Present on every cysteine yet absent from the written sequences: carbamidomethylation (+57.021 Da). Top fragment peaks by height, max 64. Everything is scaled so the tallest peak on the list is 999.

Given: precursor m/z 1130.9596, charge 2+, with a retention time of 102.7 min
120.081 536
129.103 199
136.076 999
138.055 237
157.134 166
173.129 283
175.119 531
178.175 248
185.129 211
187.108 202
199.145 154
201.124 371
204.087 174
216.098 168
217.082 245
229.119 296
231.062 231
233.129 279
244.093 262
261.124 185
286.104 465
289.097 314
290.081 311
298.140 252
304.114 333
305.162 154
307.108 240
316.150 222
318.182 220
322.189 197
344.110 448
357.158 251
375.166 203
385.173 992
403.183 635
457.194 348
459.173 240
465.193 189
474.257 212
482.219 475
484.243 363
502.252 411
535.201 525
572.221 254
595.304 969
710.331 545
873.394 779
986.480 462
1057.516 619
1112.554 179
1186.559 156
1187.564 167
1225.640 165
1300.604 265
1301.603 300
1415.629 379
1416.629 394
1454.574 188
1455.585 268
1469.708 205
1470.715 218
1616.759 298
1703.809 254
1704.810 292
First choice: DET(+79.97)FCIDNEALYDICFR
Probability: 99%
Runners-up: -
Modified residues: phosphorylation on T3
Formula: C94H138N23O36PS2
Calculated mass: 2259.8854 Da
Error: +8.5 ppm
Matched intensity: 39%
Backbone bonds with an ion: 11 of 16
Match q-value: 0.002
Observed mass: 2259.905 Da
Peptide ends: one end was not made by the enzyme
Order taken from the database: D1-I6
Labelled peaks:
| m/z | ion |
|---|---|
| 120.081 | imm(F) |
| 136.076 | imm(Y) |
| 175.119 | y1 |
| 217.082 | a2 |
| 305.162 | y2-NH3 |
| 322.189 | y2 |
| 465.193 | y3-NH3 |
| 482.219 | y3 |
| 595.304 | y4 |
| 710.331 | y5 |
| 873.394 | y6 |
| 986.480 | y7 |
| 1057.516 | y8 |
| 1186.559 | y9 |
| 1187.564 | y9 M+1 |
| 1300.604 | y10 |
| 1301.603 | y10 M+1 |
| 1415.629 | y11 |
| 1416.629 | y11 M+1 |

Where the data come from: Recorded for this sample: organism: Mus musculus; material: brain; treatment: untreated; extract: MAX glycopeptide enrichment. Digested with trypsin. Fragmentation: HCD; instrument: Orbitrap Fusion Lumos.